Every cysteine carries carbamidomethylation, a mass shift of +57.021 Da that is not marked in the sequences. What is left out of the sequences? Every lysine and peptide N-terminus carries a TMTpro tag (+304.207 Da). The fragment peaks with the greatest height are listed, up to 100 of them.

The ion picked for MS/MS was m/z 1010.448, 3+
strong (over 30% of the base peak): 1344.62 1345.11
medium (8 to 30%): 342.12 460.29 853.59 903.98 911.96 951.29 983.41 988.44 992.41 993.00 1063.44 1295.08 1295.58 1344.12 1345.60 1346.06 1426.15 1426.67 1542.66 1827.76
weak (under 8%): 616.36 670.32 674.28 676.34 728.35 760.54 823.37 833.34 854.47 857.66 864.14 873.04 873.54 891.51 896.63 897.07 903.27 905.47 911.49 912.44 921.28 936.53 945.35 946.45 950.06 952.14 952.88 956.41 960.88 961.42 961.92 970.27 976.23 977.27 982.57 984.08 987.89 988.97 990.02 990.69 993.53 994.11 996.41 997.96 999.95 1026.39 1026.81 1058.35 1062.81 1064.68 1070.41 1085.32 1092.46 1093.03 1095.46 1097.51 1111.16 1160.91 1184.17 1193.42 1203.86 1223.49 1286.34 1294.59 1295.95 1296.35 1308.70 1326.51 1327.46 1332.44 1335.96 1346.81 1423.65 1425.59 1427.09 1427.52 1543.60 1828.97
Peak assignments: no ion series assigned
Plausible peptides: unidentified
Measured neutral mass: 3028.322 Da

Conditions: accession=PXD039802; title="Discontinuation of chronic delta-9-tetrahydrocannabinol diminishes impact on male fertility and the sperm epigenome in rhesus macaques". Taxonomy: Macaca mulatta. The proteins underwent trypsin digestion. MS instrument: Orbitrap Fusion. Expect fragment mass errors of up to 0.5 m/z.